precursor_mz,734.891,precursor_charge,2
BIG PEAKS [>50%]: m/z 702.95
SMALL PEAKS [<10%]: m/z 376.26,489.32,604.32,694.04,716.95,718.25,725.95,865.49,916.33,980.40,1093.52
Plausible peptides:
- (tmt)-SSAENM(ox)DLK(tmt): 90%
Elemental formula: C55[13C]8H107N13[15N]2O22S
Calculated mass: 1467.7645 Da
Intensity explained: 16%
Bond coverage: 3 of 8
Taxon: Homo sapiens
Measured neutral mass: 1467.767 Da
Ions assigned: 489.32 = y2; 718.25 = b5; 725.95 = precursor-H2O^2+; 980.40 = b7; 1093.52 = b8

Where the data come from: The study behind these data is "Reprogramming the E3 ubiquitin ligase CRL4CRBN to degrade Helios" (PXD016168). Sample origin: Homo sapiens. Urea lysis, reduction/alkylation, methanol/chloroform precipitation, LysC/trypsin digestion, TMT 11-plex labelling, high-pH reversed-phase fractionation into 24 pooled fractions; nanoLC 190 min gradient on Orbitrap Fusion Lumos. Sample details: run type: fraction series; strain: Jurkat; material: cells; health: T-cell acute lymphoblastic leukemia cell line; time: 4 hours; tmt channels: vehicle (DMSO) x3, ALV1 1 µM, ALV2 1 µM; fraction: 3. Digestion protease: trypsin. Acquisition details: instrument Orbitrap Fusion Lumos, fragmentation CID. Fragment m/z values are accurate only to about 0.5.